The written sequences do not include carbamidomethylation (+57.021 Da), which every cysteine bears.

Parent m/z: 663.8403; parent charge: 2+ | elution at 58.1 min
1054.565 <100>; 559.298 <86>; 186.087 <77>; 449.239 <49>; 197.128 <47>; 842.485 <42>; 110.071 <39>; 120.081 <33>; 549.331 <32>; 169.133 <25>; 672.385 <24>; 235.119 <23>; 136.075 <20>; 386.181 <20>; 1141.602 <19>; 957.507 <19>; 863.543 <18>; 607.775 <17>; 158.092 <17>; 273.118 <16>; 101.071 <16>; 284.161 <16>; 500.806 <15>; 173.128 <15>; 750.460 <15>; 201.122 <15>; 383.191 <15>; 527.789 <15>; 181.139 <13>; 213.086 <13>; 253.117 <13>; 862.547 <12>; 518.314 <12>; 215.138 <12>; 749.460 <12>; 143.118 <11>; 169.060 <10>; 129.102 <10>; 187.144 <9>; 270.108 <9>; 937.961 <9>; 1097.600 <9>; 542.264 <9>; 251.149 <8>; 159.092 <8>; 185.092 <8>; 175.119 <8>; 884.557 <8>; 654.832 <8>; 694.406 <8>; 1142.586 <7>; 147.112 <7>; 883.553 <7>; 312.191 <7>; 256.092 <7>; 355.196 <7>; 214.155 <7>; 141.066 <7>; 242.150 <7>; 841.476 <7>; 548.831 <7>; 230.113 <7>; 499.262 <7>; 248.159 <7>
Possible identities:
1) NASPDGLIPWTR (0.99)
Modified residues: none; Molecular formula: C59H91N17O18; Matched intensity: 43%; Bonds covered: 7 of 11; Observed mass: 1325.666 Da; Order taken from the database: N1-A2, G6-L7, P9-T11
Ions assigned: 158.092 a2 | 159.092 Imm-W | 169.060 b2-NH3 | 175.119 y1 | 185.092 SP internal | 186.087 b2 | 213.086 PD internal | 256.092 b3-NH3 | 270.108 PDG internal | 273.118 b3 | 383.191 PDGL internal | 527.789 y9++ | 559.298 y4 | 654.832 prec-H2O++ | 672.385 y5 | 842.485 y7 | 957.507 y8 | 1054.565 y9 | 1141.602 y10

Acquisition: The material is from Homo sapiens. Sample details: run type: fraction series; material: primary fibroblasts, quiescent; genotype: mixed 1:1: Atg5 knockout and wild type with vector; method: SILAC 13C6 Arg/Lys heavy (wild type) vs light (Atg5-/-), high-pH fractionation, Q Exactive; silac mix: heavy wild type plus vector, light Atg5-/-; fraction: fraction 5. Tandem mass spectra were obtained by HCD.